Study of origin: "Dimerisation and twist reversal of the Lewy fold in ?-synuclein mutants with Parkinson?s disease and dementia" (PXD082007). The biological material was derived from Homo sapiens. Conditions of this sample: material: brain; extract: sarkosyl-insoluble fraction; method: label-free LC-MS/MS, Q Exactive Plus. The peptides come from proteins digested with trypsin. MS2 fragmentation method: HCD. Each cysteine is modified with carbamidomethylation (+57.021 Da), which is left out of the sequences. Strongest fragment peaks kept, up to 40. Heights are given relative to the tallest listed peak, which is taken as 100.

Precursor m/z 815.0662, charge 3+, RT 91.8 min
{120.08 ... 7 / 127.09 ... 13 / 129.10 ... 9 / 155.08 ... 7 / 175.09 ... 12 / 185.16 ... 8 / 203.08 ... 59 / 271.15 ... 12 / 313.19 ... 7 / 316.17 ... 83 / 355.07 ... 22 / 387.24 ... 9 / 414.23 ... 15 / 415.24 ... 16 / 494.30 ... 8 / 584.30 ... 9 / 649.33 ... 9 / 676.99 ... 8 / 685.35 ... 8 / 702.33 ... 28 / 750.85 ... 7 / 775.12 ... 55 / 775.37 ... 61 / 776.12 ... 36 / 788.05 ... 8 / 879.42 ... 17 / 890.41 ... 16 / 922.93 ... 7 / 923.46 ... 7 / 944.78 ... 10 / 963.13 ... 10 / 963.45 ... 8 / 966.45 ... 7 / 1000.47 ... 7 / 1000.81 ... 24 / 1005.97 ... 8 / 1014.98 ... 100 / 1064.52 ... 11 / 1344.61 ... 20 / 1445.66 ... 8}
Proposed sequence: AMIVPSSPSKTPEEVSTPAEEEK
Probability correct: 90%
Mods: none; Elemental formula: C104H171N25O40S; Mass error: -2.8 ppm; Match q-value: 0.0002
Peak identities:
  129.10 y1-18
  175.09 a2
  203.08 b2
  313.19 int. PSK
  316.17 b3
  387.24 a4
  414.23 int. PSKT
  415.24 b4
  584.30 int. PSSPSK
  702.33 y6
  879.42 y16^2+
  890.41 y8
  922.93 y17^2+
  966.45 y18^2+
  1005.97 y19-18^2+
  1014.98 y19^2+
  1064.52 y20^2+
  1344.61 y12
  1445.66 y13